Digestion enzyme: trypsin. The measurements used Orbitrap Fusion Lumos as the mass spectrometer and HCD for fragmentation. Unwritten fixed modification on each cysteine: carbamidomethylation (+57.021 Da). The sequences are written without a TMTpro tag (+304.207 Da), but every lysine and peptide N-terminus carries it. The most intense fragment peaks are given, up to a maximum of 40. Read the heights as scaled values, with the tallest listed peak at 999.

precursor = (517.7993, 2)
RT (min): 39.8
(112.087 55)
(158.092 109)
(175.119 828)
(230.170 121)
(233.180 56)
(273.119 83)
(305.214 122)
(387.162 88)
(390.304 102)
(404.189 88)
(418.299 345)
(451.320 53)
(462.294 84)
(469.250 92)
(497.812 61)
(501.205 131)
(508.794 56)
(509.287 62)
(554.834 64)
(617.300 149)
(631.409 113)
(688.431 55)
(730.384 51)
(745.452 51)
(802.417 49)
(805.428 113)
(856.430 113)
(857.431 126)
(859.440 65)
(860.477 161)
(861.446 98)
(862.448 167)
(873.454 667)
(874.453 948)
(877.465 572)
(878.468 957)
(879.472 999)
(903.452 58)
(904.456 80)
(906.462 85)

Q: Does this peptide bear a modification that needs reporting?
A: None to report.

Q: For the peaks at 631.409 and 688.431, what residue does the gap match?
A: Observed difference: 57.022. Matching residue: glycine (G). Residue mass: 57.021.

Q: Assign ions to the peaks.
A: 175.12 -> y1, 418.30 -> b1, 860.48 -> b6, 617.30 -> y6, 501.21 -> y5-NH3, 305.21 -> whole tag, 631.41 -> b3, 158.09 -> y1-NH3, 390.30 -> a1, 404.19 -> y4, 387.16 -> y4-NH3, 273.12 -> y2-NH3, 509.29 -> precursor-NH3(2+), 508.79 -> precursor-H2O(2+), 688.43 -> b4, 112.09 -> immonium R-NH3, 745.45 -> b5

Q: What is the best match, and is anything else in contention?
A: LVNGGDR
Conf.: near certain